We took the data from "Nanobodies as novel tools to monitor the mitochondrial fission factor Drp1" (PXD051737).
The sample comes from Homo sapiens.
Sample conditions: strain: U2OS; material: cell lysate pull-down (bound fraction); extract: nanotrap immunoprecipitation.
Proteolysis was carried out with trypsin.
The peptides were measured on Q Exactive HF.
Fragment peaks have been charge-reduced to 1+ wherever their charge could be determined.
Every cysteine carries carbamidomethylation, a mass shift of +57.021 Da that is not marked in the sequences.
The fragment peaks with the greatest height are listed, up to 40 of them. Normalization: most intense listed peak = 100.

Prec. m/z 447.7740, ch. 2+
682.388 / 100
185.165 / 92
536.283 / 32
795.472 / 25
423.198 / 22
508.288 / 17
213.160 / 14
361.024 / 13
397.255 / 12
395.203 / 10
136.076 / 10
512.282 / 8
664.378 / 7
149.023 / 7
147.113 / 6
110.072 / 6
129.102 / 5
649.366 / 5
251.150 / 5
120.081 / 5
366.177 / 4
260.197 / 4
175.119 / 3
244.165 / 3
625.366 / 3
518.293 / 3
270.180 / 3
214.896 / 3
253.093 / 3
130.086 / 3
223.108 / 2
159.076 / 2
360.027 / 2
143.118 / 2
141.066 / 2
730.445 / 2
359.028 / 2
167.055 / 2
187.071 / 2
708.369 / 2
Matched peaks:
| m/z | ion |
|---|---|
| 110.072 | Imm-H |
| 129.102 | y1-H2O |
| 130.086 | y1-NH3 |
| 147.113 | y1 |
| 185.165 | a2 |
| 213.160 | b2 |
| 251.150 | int HI |
| 253.093 | int DH |
| 260.197 | y2 |
| 270.180 | b3 |
| 366.177 | int IDH |
| 397.255 | y3 |
| 423.198 | int GIDH |
| 512.282 | y4 |
| 625.366 | y5 |
| 664.378 | y6-H2O |
| 682.388 | y6 |
| 795.472 | y7 |
Call: VIGIDHIK, 99%
Theoretical neutral mass: 893.5335 Da
Matched intensity: 71%
Cleavages seen: 7 of 7
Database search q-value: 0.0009
Protein match: Protein-L-isoaspartate(D-aspartate) O-methyltransferase (PCMT1, P22061)
Position in protein: 106-113
Protein's organism: Homo sapiens
Order taken from the database: none